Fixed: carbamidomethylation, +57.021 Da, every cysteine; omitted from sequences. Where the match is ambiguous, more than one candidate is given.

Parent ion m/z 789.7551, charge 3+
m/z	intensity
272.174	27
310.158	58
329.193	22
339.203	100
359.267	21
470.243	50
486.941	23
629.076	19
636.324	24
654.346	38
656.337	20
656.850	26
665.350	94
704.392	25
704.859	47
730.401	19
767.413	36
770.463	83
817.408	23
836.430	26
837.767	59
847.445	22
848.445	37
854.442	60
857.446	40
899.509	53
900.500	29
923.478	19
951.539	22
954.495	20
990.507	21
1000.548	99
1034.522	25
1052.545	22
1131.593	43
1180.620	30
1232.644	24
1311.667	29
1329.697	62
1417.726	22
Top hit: AIPIQMPSLSPTMTEGK[Biotin]IVK - toss-up
Measured neutral mass: 2366.243 Da
Ion assignments: [(339.203, "internal-PIQ"), (1000.548, "y7+"), (665.350, "y10++"), (770.463, "y5+"), (1329.697, "y10+"), (899.509, "y6+"), (470.243, "internal-PIQM"), (1131.593, "y8+"), (857.446, "y14++"), (848.445, "y14-H2O++"), (1232.644, "y9+"), (951.539, "b9+"), (1052.545, "b18-H2O++"), (359.267, "y3+")]

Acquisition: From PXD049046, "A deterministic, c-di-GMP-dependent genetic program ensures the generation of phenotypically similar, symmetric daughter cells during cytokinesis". Species: Myxococcus xanthus. Cells with biotin 100 µM and cephalexin 35 µg/ml for 4 h; RIPA lysis, streptavidin bead enrichment, on-bead trypsin digest, C18 desalting; nanoLC C18 40 min gradient, Orbitrap Exploris 480, data-dependent acquisition. Sample conditions: material: cells; treatment: biotin 100 µM and cephalexin 35 µg/ml; time: 4 h; medium: 1% CTT liquid medium; extract: streptavidin enrichment of biotinylated proteins, on-bead tryptic digest. Proteins were subjected to digestion with trypsin. Acquisition details: instrument Orbitrap Exploris 480, fragmentation HCD.